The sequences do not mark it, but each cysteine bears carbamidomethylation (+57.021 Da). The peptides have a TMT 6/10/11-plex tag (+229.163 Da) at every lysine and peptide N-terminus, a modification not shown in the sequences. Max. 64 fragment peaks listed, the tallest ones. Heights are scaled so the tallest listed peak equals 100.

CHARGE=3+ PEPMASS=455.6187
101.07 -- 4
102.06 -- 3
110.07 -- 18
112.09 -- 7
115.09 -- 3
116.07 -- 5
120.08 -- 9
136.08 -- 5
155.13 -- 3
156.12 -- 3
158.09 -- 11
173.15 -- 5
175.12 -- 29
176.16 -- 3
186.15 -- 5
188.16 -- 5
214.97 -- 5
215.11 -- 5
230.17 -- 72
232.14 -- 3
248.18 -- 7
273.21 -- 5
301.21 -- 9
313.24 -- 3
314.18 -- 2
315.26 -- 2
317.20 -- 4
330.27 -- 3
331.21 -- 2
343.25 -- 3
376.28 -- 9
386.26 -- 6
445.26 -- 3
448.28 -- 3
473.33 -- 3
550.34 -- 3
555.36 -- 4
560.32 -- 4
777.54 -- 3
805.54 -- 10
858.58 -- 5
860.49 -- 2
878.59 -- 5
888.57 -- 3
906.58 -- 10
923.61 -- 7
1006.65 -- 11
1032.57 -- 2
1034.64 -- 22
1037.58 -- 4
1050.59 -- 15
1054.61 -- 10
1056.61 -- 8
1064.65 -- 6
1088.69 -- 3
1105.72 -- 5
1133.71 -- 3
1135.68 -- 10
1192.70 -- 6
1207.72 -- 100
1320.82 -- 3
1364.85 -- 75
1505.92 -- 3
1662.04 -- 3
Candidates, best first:
1. AFKTQVGR (0.99)
PTMs: only the fixed ones
Explained intensity: 52%
Cleavages seen: 7 of 7
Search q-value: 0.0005
Protein match: Ubiquitin carboxyl-terminal hydrolase 15 (USP15, Q9Y4E8)
Position in protein: 361-368
Protein's organism: Homo sapiens
Order not shown by the fragments: none
Peak assignments: 101.07 [imm Q]; 112.09 [imm R-NH3]; 120.08 [imm F]; 158.09 [y1-NH3]; 175.12 [y1]; 215.11 [y2-NH3]; 230.17 [intact tag]; 232.14 [y2]; 273.21 [a1]; 301.21 [b1]; 314.18 [y3-NH3]; 331.21 [y3]; 448.28 [b2]; 560.32 [y5]; 777.54 [a3]; 805.54 [b3]; 878.59 [a4]; 888.57 [b4-H2O]; 906.58 [b4]; 1006.65 [a5]; 1034.64 [b5]; 1064.65 [y7]; 1105.72 [a6]; 1133.71 [b6]; 1364.85 [p]

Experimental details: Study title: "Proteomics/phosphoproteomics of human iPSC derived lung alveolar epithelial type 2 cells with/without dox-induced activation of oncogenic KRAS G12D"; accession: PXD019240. Sample origin: Homo sapiens. Sample conditions: strain: iPSC line with NKX2-1 GFP and SFTPC tdTomato reporters; material: iPSC-derived alveolar epithelial type 2 cells; genotype: doxycycline-inducible KRAS G12D in AAVS1; extract: whole proteome; tmt mix: doxycycline vs vehicle. The digest was prepared with trypsin. Run on Q Exactive HF-X. Processing: isotope clusters collapsed and converted to charge 1; other peaks left as measured.